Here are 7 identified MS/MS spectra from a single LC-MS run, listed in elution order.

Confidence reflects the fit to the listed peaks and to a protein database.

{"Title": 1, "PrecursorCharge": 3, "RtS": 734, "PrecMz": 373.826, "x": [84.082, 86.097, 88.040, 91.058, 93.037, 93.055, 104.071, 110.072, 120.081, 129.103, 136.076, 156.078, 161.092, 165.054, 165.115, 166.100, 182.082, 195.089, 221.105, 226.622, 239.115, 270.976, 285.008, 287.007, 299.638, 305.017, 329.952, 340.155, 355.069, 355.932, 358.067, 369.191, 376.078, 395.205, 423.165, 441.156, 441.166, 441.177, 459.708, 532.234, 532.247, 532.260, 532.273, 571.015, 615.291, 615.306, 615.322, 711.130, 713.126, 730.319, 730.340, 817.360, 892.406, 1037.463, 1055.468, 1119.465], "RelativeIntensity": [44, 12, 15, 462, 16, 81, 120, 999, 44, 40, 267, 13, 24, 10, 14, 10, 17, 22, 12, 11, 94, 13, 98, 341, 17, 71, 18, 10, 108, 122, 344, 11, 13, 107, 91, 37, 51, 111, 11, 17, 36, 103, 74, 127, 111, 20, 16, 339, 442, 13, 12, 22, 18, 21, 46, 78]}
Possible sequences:
1) HTSDM[Oxidation]HRGY (very high)
Modifications: oxidation on M5; Calculated monoisotopic mass: 1118.4563 Da; Protein: Adenylyl cyclase-associated protein 1 (CAP1, Q01518); Observed mass: 1118.456 Da; Order not shown by the fragments: H1-T2, S3-D4, R7-G8
Ions assigned:
88.04,D immonium
110.07,H immonium
136.08,Y immonium
182.08,y1
221.11,b2-H2O
239.12,b2
340.16,y5++
395.21,y3
423.17,b4-H2O
441.18,b4
532.26,y4
615.31,y5-CH4SO
817.36,y7-CH4SO
1119.47,prec

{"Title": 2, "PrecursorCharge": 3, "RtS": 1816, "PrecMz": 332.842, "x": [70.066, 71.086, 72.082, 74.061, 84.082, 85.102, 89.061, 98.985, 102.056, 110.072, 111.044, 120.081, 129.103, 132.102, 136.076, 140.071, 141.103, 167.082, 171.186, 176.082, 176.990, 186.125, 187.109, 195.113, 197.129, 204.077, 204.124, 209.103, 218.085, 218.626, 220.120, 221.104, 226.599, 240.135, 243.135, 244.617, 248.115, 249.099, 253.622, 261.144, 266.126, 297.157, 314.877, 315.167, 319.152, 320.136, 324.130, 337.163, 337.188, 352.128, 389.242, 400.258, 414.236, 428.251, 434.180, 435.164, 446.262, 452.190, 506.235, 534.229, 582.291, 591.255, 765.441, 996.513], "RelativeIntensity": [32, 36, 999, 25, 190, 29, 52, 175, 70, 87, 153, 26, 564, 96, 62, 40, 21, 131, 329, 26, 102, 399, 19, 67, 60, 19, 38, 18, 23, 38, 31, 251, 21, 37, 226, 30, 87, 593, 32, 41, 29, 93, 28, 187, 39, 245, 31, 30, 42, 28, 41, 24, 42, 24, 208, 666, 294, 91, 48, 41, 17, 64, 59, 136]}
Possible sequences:
1) QHADVGKEL (very high)
Modifications: none; Calculated monoisotopic mass: 995.5036 Da; Protein: Fanconi anemia group D2 protein (FANCD2, Q9BXW9); Observed mass: 995.504 Da; Order not shown by the fragments: Q1-H2
Ions assigned:
72.08,V immonium
84.08,K-NH3 immonium
102.06,E immonium
110.07,H immonium
132.10,y1
186.13,internal-GK
209.10,internal-HA
218.09,b4-NH3++
226.60,b4++
243.14,y2-H2O
248.12,b2-H2O
249.10,b2-NH3
261.14,y2
266.13,b2
297.16,internal-GKE-H2O
315.17,internal-GKE
319.15,b3-H2O
320.14,b3-NH3
324.13,internal-HAD
337.16,b3
389.24,y3
414.24,internal-VGKE
428.25,y4-H2O
434.18,b4-H2O
435.16,b4-NH3
446.26,y4
452.19,b4
534.23,b5-NH3
591.26,b6-NH3
996.51,prec

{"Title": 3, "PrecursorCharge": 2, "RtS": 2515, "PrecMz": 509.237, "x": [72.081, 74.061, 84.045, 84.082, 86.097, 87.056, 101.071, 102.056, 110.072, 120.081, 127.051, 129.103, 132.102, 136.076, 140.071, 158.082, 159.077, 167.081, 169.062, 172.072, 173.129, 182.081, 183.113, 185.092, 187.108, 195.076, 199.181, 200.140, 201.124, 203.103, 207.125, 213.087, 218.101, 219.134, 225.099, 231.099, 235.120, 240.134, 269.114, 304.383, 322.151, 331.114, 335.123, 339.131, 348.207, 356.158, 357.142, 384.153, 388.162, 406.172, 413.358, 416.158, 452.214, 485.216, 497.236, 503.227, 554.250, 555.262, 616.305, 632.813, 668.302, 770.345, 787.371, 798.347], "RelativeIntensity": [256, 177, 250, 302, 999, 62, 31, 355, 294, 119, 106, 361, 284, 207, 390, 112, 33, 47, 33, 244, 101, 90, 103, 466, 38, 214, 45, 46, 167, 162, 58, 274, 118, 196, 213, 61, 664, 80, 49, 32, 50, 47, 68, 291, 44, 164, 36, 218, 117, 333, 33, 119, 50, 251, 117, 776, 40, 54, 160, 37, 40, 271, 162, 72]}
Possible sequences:
1) ETGNLPHSY (very high)
Modifications: none; Calculated monoisotopic mass: 1016.4563 Da; Protein: Ubiquitin carboxyl-terminal hydrolase 37 (USP37, Q86T82); Observed mass: 1016.459 Da; Order not shown by the fragments: E1-T2, G3-N4
Ions assigned:
74.06,T immonium
84.05,E-H2O immonium
86.10,L/I immonium
87.06,N immonium
102.06,a1
110.07,H immonium
136.08,Y immonium
159.08,internal-TG
172.07,internal-GN
182.08,y1
203.10,a2
207.13,internal-PH-CO
213.09,b2-H2O
225.10,internal-HS
231.10,b2
235.12,internal-PH
269.11,y2
322.15,internal-PHS
384.15,b4-H2O
388.16,y3-H2O
406.17,y3
485.22,y4-H2O
497.24,b5-H2O
503.23,y4
616.31,y5
770.35,y7-NH3
787.37,y7

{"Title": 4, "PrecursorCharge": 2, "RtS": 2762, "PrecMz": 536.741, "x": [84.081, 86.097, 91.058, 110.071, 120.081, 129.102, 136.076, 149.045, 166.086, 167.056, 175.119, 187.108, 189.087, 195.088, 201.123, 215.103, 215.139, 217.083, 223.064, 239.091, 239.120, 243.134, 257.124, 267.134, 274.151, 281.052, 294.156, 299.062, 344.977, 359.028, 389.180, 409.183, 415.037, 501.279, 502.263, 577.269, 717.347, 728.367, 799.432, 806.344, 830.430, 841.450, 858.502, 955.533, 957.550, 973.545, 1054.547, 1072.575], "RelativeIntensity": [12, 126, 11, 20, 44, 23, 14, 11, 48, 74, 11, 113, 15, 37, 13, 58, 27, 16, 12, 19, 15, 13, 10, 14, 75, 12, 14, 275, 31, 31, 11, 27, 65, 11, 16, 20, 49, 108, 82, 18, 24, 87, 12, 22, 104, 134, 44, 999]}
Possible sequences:
1) GHVDPANDTF (high)
Modifications: none; Calculated monoisotopic mass: 1071.4621 Da; Protein: Mucolipin-1 (MCOLN1, Q9GZU1); Observed mass: 1071.467 Da; Order not shown by the fragments: G1-H2, P5-A6, N7-D8
Ions assigned:
110.07,H immonium
120.08,F immonium
166.09,y1
195.09,b2
267.13,y2
294.16,b3
409.18,b4
577.27,b6
806.34,b8

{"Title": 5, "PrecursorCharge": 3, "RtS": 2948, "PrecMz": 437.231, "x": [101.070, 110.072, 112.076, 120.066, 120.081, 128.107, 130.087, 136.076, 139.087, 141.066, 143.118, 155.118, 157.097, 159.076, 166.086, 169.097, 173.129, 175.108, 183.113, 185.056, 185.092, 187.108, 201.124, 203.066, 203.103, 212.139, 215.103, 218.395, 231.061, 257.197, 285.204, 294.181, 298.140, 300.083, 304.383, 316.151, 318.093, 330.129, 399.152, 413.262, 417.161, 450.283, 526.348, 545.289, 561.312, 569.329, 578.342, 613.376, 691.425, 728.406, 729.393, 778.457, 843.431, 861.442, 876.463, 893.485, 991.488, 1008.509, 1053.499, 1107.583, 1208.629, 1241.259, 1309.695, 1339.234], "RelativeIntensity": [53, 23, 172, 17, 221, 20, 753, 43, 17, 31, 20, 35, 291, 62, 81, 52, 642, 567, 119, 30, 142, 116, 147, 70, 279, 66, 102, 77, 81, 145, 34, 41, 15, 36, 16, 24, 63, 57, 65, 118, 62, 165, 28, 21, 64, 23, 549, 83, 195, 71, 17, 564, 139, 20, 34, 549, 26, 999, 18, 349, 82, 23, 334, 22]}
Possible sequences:
1) TTVDDSIQRKF (very high)
Modifications: none; Calculated monoisotopic mass: 1308.6674 Da; Protein: Probable E3 ubiquitin-protein ligase HERC1 (HERC1, Q15751); Observed mass: 1308.671 Da; Order not shown by the fragments: none
Ions assigned:
101.07,Q immonium
120.08,F immonium
166.09,y1
173.13,internal-TV-CO
175.11,a2
183.11,internal-TV-H2O
185.06,internal-DS-H2O
185.09,b2-H2O
187.11,internal-VD-CO
201.12,internal-TV
203.07,internal-DS
203.10,b2
215.10,internal-VD
231.06,internal-DD
285.20,internal-RK
294.18,y2
298.14,internal-TVD-H2O
300.08,internal-DDS-H2O
316.15,internal-TVD
318.09,internal-DDS
330.13,internal-VDD
413.26,internal-QRK
417.16,internal-VDDS
450.28,y3
526.35,internal-IQRK
545.29,y9-H2O++
561.31,y4-NH3
578.34,y4
691.43,y5
778.46,y6
876.46,y7-NH3
893.49,y7
991.49,y8-NH3
1008.51,y8
1107.58,y9
1208.63,y10

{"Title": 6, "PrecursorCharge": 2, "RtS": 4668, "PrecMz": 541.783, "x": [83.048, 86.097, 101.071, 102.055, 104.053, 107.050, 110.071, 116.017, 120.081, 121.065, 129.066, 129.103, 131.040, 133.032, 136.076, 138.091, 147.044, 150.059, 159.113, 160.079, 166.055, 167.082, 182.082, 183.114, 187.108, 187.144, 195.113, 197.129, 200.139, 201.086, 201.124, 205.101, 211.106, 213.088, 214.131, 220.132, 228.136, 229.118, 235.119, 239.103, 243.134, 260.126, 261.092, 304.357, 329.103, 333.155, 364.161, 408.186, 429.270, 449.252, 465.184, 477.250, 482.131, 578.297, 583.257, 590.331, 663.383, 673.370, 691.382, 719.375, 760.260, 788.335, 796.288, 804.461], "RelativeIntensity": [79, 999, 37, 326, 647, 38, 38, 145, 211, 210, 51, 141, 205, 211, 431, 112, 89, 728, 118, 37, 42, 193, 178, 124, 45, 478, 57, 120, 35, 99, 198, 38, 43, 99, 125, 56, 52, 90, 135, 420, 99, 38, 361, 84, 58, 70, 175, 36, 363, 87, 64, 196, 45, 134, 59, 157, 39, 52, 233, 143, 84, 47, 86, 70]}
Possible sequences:
1) TLPHEILEM (very high)
Modifications: none; Calculated monoisotopic mass: 1081.5478 Da; Protein: Eukaryotic initiation factor 4A-III (EIF4A3, P38919); Observed mass: 1081.551 Da; Order not shown by the fragments: T1-H4
Ions assigned:
86.10,L/I immonium
102.06,E immonium
104.05,M immonium
110.07,H immonium
150.06,y1
187.14,a2
197.13,b2-H2O
261.09,y2-H2O
364.16,internal-PHE
449.25,b4
477.25,internal-LPHE
578.30,b5
590.33,internal-PHEIL
663.38,a6
673.37,b6-H2O
691.38,b6
719.38,internal-PHEILE
804.46,b7

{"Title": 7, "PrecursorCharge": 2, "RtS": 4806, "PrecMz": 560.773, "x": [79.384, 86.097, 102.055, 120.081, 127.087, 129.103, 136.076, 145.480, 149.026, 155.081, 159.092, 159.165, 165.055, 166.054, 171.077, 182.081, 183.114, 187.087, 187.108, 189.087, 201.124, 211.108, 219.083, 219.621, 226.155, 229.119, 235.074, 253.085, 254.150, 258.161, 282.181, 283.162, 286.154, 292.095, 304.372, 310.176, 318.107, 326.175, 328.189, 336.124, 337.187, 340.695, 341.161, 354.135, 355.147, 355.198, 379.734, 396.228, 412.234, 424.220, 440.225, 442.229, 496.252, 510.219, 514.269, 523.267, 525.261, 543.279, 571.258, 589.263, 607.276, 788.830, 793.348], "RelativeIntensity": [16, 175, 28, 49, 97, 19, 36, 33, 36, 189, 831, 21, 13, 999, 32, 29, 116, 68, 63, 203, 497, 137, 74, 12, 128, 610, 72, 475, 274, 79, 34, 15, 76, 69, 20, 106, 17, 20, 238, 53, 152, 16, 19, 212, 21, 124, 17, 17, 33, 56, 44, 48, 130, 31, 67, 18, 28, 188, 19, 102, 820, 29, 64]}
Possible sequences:
1) EVVWPGVTSM[Oxidation] (very high)
Modifications: oxidation on M10; Calculated monoisotopic mass: 1119.5270 Da; Protein: Cyclin-dependent kinase 2 (CDK2, P24941); Observed mass: 1119.531 Da; Order not shown by the fragments: E1-V2, G6-V7
Ions assigned:
102.06,a1
127.09,internal-PG-CO
155.08,internal-PG
159.09,W immonium
166.05,y1
189.09,y2-CH4SO
201.12,a2
211.11,b2-H2O
229.12,b2
235.07,y2-H2O
253.09,y2
254.15,internal-PGV
258.16,internal-VW-CO
286.15,internal-VW
310.18,b3-H2O
328.19,b3
336.12,y3-H2O
341.16,internal-WPG
354.14,y3
355.20,internal-PGVT
442.23,internal-PGVTS
496.25,b4-H2O
510.22,y5
514.27,b4
543.28,y6-CH4SO
589.26,y6-H2O
607.28,y6
793.35,y7

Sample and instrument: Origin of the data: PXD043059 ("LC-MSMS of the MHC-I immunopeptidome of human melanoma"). Sample origin: Homo sapiens. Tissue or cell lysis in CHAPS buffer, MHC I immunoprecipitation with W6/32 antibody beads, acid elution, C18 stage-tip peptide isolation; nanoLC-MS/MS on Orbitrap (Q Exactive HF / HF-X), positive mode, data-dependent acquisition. Experimental condition: extract: MHC class I immunoprecipitated peptides. No digest: the peptides were measured without adding a protease.